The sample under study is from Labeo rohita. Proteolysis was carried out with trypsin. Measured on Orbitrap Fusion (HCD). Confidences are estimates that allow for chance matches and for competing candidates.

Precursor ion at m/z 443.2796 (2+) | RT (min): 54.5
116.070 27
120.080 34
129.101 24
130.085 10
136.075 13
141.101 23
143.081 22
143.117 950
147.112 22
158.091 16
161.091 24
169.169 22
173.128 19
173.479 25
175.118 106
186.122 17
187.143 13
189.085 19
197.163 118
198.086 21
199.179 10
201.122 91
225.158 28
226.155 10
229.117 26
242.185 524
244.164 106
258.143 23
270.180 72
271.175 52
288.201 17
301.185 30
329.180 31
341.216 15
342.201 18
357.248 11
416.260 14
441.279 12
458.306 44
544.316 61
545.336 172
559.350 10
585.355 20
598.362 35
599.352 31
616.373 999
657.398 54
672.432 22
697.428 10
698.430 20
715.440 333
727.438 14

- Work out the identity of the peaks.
  175.118: y1 +R | 288.201: y2 +L | 458.306: y4 +GL | 545.336: y5 +S | 616.373: y6 +A | 715.440: y7 +V | 270.180: b2 +(+57.02)-LV | 341.216: b3 +A | 158.091: y1-NH3 | 271.175: y2-NH3 | 441.279: y4-NH3 | 599.352: y6-NH3 | 697.428: y7-H2O | 143.117: a1 | 242.185: a2 | 258.143: internal-VAS | 329.180: internal-ASGL

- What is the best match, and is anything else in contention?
  (+57.02)-LVASGLLR
Assignment confidence: strong

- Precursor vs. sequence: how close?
  Error +0.3 ppm vs. calculated m/z 443.2795.